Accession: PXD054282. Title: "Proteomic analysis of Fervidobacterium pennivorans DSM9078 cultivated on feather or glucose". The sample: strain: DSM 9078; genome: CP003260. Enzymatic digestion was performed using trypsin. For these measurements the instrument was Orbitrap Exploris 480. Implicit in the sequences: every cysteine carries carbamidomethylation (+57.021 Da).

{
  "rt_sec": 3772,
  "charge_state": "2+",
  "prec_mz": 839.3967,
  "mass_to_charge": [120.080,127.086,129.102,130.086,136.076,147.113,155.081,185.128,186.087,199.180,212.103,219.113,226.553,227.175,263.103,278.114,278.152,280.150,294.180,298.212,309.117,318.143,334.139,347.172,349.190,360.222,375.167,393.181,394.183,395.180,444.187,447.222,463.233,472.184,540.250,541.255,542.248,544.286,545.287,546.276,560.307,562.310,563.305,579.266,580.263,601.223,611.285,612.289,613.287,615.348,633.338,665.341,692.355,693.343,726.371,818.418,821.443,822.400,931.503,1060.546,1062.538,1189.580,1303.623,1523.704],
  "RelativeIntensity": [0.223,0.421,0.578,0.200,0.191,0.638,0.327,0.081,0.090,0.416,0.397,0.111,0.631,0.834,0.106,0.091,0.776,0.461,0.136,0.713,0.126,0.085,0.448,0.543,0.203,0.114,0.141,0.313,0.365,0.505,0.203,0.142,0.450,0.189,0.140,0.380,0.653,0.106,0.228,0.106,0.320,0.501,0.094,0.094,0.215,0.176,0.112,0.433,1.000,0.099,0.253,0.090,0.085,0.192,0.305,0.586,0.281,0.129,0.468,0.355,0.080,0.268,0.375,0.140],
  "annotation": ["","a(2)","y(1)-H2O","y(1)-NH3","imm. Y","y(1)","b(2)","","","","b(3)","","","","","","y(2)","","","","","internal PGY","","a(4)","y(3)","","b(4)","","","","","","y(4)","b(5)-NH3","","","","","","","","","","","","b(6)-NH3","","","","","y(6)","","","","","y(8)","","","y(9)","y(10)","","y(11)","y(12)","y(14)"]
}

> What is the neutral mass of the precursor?
The neutral mass is 1676.779 Da, from (m/z − 1.00728) × 2.

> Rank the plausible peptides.
GPGYNEELGQAVNAMK
Confidence: firm

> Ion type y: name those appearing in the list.
y1, y2, y3, y4, y6, y8, y9, y10, y11, y12 and y14.

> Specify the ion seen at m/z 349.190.
At m/z 349.190: y(3), corresponding to the last 3 residues (AMK), charge 1+.

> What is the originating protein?
Ribosomal RNA small subunit methyltransferase G (rsmG, H9UF05), residues 151 to 166.